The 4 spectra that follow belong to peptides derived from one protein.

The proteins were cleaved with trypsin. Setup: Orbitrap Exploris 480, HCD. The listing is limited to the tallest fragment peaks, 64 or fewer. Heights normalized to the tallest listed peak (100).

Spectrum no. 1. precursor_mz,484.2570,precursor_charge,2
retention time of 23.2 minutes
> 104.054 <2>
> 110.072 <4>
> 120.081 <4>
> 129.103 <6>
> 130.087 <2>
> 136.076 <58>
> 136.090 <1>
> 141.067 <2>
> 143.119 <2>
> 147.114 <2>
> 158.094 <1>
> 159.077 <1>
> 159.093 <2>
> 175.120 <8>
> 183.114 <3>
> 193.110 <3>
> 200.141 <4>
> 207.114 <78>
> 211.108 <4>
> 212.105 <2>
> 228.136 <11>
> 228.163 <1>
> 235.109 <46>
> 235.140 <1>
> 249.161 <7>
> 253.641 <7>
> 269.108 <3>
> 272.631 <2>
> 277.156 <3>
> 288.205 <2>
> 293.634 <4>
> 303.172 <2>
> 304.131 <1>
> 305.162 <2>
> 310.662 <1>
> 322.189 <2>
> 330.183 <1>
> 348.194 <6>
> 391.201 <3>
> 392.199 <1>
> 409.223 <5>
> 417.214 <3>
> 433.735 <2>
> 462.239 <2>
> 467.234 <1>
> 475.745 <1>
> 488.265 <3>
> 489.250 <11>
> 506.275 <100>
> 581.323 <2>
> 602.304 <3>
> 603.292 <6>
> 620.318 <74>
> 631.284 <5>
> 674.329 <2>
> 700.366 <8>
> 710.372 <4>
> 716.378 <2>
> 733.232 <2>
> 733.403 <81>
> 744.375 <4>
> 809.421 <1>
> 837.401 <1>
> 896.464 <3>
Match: AYLNPSFR
Conf.: secure, 99%
Competing matches: none
Labelled peaks:
120.08 → immonium F
136.08 → immonium Y
158.09 → y1-NH3
175.12 → y1
200.14 → internal LN-CO
207.11 → a2
212.11 → internal NP
228.14 → internal LN
235.11 → b2
249.16 → internal YL-CO
253.64 → y4++
277.16 → internal YL
305.16 → y2-NH3
310.66 → y5++
322.19 → y2
330.18 → b3-H2O
348.19 → b3
391.20 → internal YLN
392.20 → y3-NH3
409.22 → y3
462.24 → b4
475.75 → precursor-NH3++
488.27 → y4-H2O
489.25 → y4-NH3
506.28 → y4
602.30 → y5-H2O
603.29 → y5-NH3
620.32 → y5
716.38 → y6-NH3
733.40 → y6
896.46 → y7

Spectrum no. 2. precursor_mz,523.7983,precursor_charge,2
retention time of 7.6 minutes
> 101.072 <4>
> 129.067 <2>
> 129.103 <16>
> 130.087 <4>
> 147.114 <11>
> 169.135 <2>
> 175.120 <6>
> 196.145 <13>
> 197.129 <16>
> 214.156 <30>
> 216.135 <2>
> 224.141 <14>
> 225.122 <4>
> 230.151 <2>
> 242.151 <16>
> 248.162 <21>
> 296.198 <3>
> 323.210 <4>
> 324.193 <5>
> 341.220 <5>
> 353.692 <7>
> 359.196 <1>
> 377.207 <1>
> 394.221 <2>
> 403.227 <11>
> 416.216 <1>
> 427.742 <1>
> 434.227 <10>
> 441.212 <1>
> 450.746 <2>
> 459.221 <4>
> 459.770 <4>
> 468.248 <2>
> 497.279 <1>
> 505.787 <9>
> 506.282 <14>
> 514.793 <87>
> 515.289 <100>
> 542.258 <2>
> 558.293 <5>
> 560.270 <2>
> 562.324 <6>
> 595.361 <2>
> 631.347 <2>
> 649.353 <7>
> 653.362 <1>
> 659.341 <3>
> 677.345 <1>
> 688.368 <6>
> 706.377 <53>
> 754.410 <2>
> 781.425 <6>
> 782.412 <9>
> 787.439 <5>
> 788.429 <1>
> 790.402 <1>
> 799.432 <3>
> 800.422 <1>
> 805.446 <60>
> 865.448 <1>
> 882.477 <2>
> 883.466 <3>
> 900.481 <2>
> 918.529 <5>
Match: QLVGSKGETK
Conf.: secure, 99%
Competing matches: none
Labelled peaks:
101.07 → a1
129.10 → y1-H2O
130.09 → y1-NH3
147.11 → y1
214.16 → a2
216.14 → internal SK
224.14 → b2-H2O
225.12 → b2-NH3
230.15 → y2-H2O
242.15 → b2
248.16 → y2
323.21 → b3-H2O
324.19 → b3-NH3
341.22 → b3
353.69 → y7++
359.20 → y3-H2O
377.21 → y3
394.22 → y8-H2O++
403.23 → y8++
416.22 → y4-H2O
434.23 → y4
450.75 → b9++
459.77 → y9++
468.25 → b5-NH3
514.79 → precursor-H2O++
515.29 → precursor-NH3++
562.32 → y5
595.36 → b6-H2O
631.35 → y6-H2O
649.35 → y6
653.36 → b7-NH3
688.37 → y7-H2O
706.38 → y7
781.43 → b8-H2O
782.41 → b8-NH3
787.44 → y8-H2O
799.43 → b8
805.45 → y8
882.48 → b9-H2O
883.47 → b9-NH3
900.48 → b9
918.53 → y9

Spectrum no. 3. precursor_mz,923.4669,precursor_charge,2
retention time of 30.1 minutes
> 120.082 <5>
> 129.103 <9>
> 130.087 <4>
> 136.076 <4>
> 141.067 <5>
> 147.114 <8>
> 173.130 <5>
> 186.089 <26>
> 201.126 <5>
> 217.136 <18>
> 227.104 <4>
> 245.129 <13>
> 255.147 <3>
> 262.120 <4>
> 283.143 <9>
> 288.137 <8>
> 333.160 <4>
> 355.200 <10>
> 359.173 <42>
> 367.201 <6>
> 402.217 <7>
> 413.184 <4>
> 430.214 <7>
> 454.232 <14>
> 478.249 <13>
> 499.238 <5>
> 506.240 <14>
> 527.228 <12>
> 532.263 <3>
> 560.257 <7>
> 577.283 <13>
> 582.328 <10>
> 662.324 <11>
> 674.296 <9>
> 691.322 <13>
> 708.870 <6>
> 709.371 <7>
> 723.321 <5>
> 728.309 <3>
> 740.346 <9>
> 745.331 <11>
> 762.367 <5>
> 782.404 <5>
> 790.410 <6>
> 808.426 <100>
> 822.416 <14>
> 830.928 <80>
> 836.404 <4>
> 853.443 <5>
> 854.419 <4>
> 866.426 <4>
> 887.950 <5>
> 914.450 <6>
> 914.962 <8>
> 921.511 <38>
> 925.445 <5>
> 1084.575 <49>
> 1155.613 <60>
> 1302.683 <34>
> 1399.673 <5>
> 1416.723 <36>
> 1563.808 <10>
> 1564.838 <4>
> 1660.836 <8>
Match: ANPFNFAYLPEKSGYK
Conf.: secure, 99%
Competing matches: none
Labelled peaks:
120.08 → immonium F
129.10 → y1-H2O
130.09 → y1-NH3
136.08 → immonium Y
147.11 → y1
186.09 → b2
217.14 → internal PF-CO
227.10 → internal PE
245.13 → internal PF
255.15 → a3
262.12 → internal FN
283.14 → b3
333.16 → internal NFA
355.20 → internal PEK
359.17 → internal NPF
367.20 → y3
402.22 → a4
413.18 → b4-NH3
430.21 → b4
454.23 → y4
506.24 → internal PFNF
527.23 → b5-NH3
577.28 → internal PFNFA
582.33 → y5
662.32 → internal PEKSGY
674.30 → b6-NH3
691.32 → b6
708.87 → y12++
709.37 → y12++ isotope
740.35 → internal PFNFAY
745.33 → b7-NH3
762.37 → b7
782.40 → y13++
790.41 → y7-H2O
808.43 → y7
822.42 → y14-NH3++
830.93 → y14++
887.95 → y15++
914.96 → precursor-NH3++
921.51 → y8
1084.58 → y9
1155.61 → y10
1302.68 → y11
1416.72 → y12
1563.81 → y13
1660.84 → y14

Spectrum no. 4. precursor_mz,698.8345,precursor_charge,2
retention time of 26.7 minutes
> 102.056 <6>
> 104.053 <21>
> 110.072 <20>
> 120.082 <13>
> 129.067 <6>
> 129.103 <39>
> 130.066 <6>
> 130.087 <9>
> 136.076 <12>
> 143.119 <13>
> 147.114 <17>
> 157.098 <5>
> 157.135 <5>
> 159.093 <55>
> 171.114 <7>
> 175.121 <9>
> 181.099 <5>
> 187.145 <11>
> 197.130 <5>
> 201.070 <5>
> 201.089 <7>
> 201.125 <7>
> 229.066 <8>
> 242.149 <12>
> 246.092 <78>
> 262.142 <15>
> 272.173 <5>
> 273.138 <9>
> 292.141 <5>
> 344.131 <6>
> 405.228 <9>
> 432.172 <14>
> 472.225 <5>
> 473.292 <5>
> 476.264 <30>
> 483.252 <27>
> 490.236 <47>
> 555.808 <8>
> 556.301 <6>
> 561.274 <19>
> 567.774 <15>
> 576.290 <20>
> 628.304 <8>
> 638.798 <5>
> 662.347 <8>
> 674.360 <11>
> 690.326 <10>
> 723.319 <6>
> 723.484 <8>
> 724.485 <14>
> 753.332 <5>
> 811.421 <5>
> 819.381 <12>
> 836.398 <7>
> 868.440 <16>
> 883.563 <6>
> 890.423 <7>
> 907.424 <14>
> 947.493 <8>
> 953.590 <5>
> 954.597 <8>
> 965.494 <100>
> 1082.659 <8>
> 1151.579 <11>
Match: MNWPGHLAPMDK
Conf.: secure, 99%
Competing matches: none
Labelled peaks:
104.05 → immonium M
110.07 → immonium H
129.10 → y1-H2O
130.09 → y1-NH3
147.11 → y1
159.09 → immonium W
229.07 → b2-NH3
246.09 → b2
262.14 → y2
292.14 → internal PGH
344.13 → internal PMD
405.23 → internal PGHL
432.17 → b3
472.23 → y4-H2O
476.26 → internal PGHLA
483.25 → y9++
490.24 → y4
561.27 → y5
567.77 → y10-NH3++
576.29 → y10++
674.36 → y6
690.33 → precursor-NH3++
811.42 → y7
836.40 → b7
868.44 → y8
907.42 → b8
947.49 → y9-H2O
965.49 → y9
1151.58 → y10

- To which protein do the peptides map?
  VCBS repeat-containing protein (C3Y92_03105, A0A4P6HGS3, Solidesulfovibrio carbinolicus).

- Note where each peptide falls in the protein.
  MNWPGHLAPMDK (57-68), AYLNPSFR (185-192), QLVGSKGETK (321-330), ANPFNFAYLPEKSGYK (359-374).

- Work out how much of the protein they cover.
  They cover 8% of the protein, 46 of its 555 residues.